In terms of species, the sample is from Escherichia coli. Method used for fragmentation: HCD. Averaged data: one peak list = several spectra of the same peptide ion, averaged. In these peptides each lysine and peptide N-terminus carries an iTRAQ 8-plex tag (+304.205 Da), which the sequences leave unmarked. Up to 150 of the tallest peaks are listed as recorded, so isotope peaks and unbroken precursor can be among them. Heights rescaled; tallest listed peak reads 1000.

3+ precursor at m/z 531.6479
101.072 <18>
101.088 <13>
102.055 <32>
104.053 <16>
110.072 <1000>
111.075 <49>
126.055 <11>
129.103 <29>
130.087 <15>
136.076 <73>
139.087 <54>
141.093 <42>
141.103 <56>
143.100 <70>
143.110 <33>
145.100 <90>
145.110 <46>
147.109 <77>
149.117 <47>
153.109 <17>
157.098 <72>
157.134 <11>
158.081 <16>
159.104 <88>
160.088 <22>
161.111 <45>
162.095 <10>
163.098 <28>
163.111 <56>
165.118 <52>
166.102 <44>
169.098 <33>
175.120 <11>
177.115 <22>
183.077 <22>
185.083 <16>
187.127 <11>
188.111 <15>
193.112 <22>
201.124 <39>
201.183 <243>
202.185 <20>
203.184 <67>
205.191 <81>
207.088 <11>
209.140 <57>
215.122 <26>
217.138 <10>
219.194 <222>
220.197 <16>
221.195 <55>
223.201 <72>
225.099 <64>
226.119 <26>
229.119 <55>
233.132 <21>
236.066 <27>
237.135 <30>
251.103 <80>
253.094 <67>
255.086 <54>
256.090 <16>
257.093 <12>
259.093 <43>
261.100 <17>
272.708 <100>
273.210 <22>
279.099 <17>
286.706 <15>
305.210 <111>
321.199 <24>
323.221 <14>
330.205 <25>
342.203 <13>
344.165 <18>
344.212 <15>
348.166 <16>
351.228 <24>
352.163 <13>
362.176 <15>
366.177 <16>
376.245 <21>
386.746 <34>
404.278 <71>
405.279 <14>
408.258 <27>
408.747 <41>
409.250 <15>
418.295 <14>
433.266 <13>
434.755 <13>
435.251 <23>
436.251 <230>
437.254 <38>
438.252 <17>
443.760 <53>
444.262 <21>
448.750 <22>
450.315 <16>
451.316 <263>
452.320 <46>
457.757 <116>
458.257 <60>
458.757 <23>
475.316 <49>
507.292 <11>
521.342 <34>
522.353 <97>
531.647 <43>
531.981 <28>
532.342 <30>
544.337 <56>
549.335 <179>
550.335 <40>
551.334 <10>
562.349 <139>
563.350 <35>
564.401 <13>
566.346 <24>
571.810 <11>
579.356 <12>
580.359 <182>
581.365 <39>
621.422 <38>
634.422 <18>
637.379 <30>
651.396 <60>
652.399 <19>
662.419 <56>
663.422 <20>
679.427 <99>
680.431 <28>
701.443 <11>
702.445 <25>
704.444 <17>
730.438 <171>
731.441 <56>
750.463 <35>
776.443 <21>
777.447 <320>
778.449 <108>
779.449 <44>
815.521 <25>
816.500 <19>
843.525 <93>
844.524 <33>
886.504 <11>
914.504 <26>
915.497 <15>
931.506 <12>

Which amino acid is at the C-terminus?
K, lysine.

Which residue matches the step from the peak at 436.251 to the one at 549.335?
The residue mass of leucine or isoleucine (L/I) is 113.084, which matches the gap of 113.084.

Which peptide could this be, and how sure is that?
{"MLIDHVEK": "99%"}

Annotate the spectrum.
110.072: imm. H, 777.447: b4, 451.316: y1, 436.251: b1, 580.359: y2, 549.335: b2, 562.349: y2-H2O, 457.757: b5²⁺, 305.210: cleaved tag, 778.449: b4+i, 679.427: y3, 253.094: int(DH), 225.099: int(DH-CO), 458.257: b5²⁺+i, 209.140: int(HV-CO), 662.419: b3, 229.119: int(ID), 111.075: imm. H+i, 452.320: y1+i, 779.449: b4+2i, 531.647: precursor³⁺, 408.747: y4²⁺, 550.335: b2+i, 581.365: y2+i, 201.124: int(ID-CO), 437.254: b1+i, 563.350: y2-H2O+i, 521.342: a2, 102.055: imm. E, 237.135: int(HV), 531.981: precursor³⁺+i, 680.431: y3+i, 408.258: a1, 914.504: b5, 458.757: b5²⁺+2i, 448.750: b5-H2O²⁺, 663.422: b3+i, 634.422: a3, 438.252: b1+2i, 366.177: int(IDH), 104.053: imm. M, 409.250: y4²⁺+i, 915.497: b5+i, 352.163: int(DHV), 342.203: int(LID), 931.506: y5, 886.504: a5, 571.810: b7²⁺, 507.292: b6²⁺, 551.334: b2+2i

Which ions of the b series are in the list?
b1, b2, b3, b4, b5, b6 and b7.

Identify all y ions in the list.
y1, y2, y3, y4 and y5.